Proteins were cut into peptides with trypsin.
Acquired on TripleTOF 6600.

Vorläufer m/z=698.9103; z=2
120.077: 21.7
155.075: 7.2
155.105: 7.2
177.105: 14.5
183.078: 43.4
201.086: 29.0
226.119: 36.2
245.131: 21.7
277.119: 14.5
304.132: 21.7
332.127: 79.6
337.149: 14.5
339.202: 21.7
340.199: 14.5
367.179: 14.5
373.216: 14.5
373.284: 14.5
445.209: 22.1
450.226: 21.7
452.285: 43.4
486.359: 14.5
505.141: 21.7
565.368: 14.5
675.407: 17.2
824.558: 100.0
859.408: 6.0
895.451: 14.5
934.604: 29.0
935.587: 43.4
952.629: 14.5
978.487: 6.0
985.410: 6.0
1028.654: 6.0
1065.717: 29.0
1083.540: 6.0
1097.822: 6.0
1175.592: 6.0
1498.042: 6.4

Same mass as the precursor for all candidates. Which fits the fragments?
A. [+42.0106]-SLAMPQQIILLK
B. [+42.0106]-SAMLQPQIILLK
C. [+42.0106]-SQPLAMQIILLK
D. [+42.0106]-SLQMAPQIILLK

Result: B, [+42.0106]-SAMLQPQIILLK. Matching the b and y ions to the spectrum gives 4 for A, 8 for B, 2 for C and 3 for D.

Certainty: 90%
Assignments: [(824.558, "y7+"), (332.127, "b3+"), (183.078, "b2-H2O+"), (452.285, "int PQII"), (935.587, "y8-NH3+"), (226.119, "int QP"), (201.086, "b2+"), (1065.717, "y9+"), (445.209, "b4+"), (245.131, "int ML"), (304.132, "a3+"), (339.202, "int LQP"), (373.284, "y3+"), (486.359, "y4+"), (565.368, "int PQIIL"), (952.629, "y8+")]